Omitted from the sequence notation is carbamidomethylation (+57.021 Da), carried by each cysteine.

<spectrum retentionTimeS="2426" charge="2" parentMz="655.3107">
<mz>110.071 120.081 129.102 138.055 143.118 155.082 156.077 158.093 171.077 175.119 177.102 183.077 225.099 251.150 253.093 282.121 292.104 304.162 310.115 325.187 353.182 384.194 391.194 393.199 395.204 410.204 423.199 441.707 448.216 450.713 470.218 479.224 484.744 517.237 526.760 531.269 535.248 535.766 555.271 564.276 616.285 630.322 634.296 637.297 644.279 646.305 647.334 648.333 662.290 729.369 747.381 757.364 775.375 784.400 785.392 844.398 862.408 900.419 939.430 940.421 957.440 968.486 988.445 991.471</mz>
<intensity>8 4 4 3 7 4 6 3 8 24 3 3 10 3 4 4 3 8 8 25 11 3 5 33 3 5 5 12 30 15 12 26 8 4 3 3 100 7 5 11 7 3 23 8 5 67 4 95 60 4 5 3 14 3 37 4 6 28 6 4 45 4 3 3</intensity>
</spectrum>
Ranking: {"EPDPSHTLEER": 0.25, "DGERKSM(ox)SVER": 0.05, "something unlisted": 0.70}
Different peptides fit this precursor.
Precursor neutral mass: 1308.607 Da
Explained peaks under the best match: [(110.071, "imm. H"), (158.093, "y1-NH3+"), (175.119, "y1+"), (304.162, "y2+"), (384.194, "y6-NH3++"), (484.744, "y8++"), (646.305, "parent-H2O++"), (647.334, "y5+"), (784.400, "y6+"), (968.486, "y8+"), (988.445, "b9-H2O+")]

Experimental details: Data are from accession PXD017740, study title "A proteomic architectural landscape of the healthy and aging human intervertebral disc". Sample source (organism): Homo sapiens. Conditions of this sample: material: intervertebral disc; extract: 4M guanidine hydrochloride extract, tryptic peptides; fraction: high pH reversed-phase fraction 2. Protein cleavage by trypsin. Instrument: Orbitrap Fusion Lumos (fragmentation by HCD).